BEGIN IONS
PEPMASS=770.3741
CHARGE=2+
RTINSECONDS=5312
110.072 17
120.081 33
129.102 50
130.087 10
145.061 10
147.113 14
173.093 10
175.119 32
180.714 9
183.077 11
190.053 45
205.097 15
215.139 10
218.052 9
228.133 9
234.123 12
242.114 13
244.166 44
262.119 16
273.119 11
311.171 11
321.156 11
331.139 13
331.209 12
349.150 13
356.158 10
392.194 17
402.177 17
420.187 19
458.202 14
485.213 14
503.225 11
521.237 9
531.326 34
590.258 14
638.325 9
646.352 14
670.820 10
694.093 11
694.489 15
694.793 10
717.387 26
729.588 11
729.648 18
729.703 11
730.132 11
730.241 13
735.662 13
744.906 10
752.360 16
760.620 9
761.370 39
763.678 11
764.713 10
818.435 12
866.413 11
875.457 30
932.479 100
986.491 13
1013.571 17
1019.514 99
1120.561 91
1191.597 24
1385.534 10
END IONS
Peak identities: y1 +R (175.119); y3 +GV (331.209); y5 +SL (531.326); y6 +D (646.352); y7 +A (717.387); y8 +T (818.435); y9 +G (875.457); y10 +G (932.479); y11 +S (1019.514); y12 +T (1120.561); y13 +A (1191.597); b2 +FG (205.097); b3 +G (262.119); b4 +S (349.150); b5 +A (420.187); b6 +T (521.237); b4-H2O (331.139); b5-H2O (402.177); b6-H2O (503.225); b7-H2O (590.258); a3 (234.123); a4 (321.156); a5 (392.194); prec-H2O(2+) (761.370); internal GS (145.061); internal AT (173.093); internal GGSA (273.119); imm(F) (120.081)
Putative peptide: FGGSATSGGTADSLGVR
Match probability: 0.99
Runners-up: nothing close
Modifications: none
Molecular formula: C63H102N20O25
Mass error: +0.7 ppm
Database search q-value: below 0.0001

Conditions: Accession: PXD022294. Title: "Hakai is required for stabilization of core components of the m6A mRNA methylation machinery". Taxon: Drosophila melanogaster. Sample conditions: strain: S2R+; material: cells; genotype: control knockdown (lacZ dsRNA). Digest: trypsin. For these measurements the instrument was Q Exactive Plus and fragmentation was done by HCD.